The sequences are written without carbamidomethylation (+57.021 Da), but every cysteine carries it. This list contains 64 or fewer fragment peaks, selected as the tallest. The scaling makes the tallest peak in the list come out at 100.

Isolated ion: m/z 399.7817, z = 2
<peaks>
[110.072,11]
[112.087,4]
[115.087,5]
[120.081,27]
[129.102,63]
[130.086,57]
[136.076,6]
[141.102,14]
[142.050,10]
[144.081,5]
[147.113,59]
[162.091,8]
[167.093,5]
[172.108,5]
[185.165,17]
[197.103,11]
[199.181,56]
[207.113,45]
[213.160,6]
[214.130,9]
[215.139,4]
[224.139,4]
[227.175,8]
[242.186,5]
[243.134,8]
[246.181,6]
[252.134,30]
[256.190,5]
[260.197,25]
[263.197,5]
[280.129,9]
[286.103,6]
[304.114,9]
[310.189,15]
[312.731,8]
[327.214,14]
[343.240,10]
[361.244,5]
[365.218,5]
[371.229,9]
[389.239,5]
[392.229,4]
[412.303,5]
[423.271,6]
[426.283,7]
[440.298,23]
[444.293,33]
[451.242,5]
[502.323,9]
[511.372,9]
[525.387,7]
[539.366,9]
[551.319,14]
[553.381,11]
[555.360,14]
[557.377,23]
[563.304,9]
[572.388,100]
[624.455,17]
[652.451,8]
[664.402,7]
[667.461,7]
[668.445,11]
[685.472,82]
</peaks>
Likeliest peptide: LLGRLVK
P(correct): 98%
Modifications: none
Theoretical neutral mass: 797.5487 Da
Precursor mass error: +0.2 ppm
From protein: Aspartate--tRNA ligase, cytoplasmic (Dars1, Q922B2)
Residues: 375-381
Peak identities:
147.113  y1
246.181  y2
572.388  y5
685.472  y6
343.240  y6++
227.175  b2
440.298  b4
553.381  b5
652.451  b6
129.102  y1-H2O
130.086  y1-NH3
555.360  y5-NH3
668.445  y6-NH3
423.271  b4-NH3
199.181  a2
412.303  a4
525.387  a5
624.455  a6
185.165  LV-CO internal
213.160  LV internal
214.130  GR internal
327.214  LGR internal
426.283  GRLV internal
112.087  immonium R-NH3

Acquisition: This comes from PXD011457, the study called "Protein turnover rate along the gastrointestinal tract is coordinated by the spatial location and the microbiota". The sample comes from Mus musculus. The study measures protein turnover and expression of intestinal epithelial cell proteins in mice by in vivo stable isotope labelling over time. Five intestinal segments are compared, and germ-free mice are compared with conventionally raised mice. Sample details: fraction: SAX fraction pH 11. Proteolytic enzyme: trypsin. The fragmentation method was HCD.